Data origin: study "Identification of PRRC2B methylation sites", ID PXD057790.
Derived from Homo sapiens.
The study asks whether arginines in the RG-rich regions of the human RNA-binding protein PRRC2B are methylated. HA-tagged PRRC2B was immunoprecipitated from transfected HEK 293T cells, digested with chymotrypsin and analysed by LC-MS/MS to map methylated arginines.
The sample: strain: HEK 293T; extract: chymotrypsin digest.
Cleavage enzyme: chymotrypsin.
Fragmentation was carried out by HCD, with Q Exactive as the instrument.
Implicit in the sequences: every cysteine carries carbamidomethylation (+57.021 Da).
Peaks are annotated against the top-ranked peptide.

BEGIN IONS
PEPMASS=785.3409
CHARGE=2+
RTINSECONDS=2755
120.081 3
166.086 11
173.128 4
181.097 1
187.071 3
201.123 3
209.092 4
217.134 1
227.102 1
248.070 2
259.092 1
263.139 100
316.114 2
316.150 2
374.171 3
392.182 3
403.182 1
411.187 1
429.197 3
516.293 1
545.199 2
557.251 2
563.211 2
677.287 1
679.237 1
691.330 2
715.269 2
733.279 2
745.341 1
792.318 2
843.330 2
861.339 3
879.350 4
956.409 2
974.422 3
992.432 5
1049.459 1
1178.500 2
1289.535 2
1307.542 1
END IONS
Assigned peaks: [(166.086, "y1"), (263.139, "y2"), (392.182, "y3"), (691.330, "y6"), (201.123, "b2"), (316.150, "b3"), (403.182, "b4"), (563.211, "b5"), (879.350, "b8"), (992.432, "b9"), (1049.459, "b10"), (1178.500, "b11"), (1307.542, "b12"), (374.171, "y3-H2O"), (545.199, "b5-H2O"), (733.279, "b7-H2O"), (861.339, "b8-H2O"), (974.422, "b9-H2O"), (1289.535, "b12-H2O"), (173.128, "a2"), (187.071, "internal GE"), (209.092, "internal EP-H2O"), (227.102, "internal EP"), (248.070, "internal SC"), (259.092, "internal EE"), (316.114, "internal GEE"), (429.197, "internal LGEE"), (120.081, "immonium F")]
ID: SLDSCSTQLGEEPF
Confidence in the match: 0.99
Other contenders: none
Share of listed intensity explained: 91%; Order taken from the database: S1-L2, S6-Q8